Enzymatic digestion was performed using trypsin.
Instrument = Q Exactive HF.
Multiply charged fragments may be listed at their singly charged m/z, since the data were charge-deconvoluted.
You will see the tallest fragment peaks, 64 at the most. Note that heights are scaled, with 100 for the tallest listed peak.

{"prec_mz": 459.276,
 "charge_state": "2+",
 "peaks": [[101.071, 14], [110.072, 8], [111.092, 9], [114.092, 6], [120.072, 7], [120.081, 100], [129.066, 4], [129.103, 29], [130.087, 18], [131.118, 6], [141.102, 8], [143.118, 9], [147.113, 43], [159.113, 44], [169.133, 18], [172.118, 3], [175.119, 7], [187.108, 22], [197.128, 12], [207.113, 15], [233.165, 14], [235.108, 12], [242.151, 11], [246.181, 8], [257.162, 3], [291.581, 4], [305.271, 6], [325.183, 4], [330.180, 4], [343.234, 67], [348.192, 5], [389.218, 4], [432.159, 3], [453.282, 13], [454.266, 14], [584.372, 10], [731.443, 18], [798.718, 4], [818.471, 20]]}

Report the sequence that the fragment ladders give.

Converting the precursor at m/z 459.276 (2+) to neutral mass gives 916.537 Da.

y series, C-terminal residue first, counted from water plus a proton (19.018):
y1 147.113: +128.095 = K
y2 246.181: +99.068 = V
y3 343.234: +97.053 = P
y5 584.372: +241.138 = a gap, perhaps L/I + Q
y6 731.443: +147.071 = F
y7 818.471: +87.028 = S
Interval from the last y ion to the full peptide (MH+): 99.07 = V

From these steps alone: VSF<gap 241.138>PVK.

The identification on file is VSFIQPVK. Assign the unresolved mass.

241.138: IQ, 241.143 by calculation
Total: 916.538 Da calculated, 916.537 Da from the precursor.

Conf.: 0.99
Peak annotations: Q immonium (101.071) | F immonium (120.081) | y1-18 (129.103) | y1-17 (130.087) | y1 (147.113) | a2 (159.113) | int(PV-28) (169.133) | b2 (187.108) | int(PV) (197.128) | int(SF-28) (207.113) | int(SF) (235.108) | int(IQ) (242.151) | y2 (246.181) | int(SFI-18) (330.180) | y3 (343.234) | int(SFI) (348.192) | int(FIQ) (389.218) | y4-18 (453.282) | y4-17 (454.266) | y5 (584.372) | y6 (731.443) | y7 (818.471)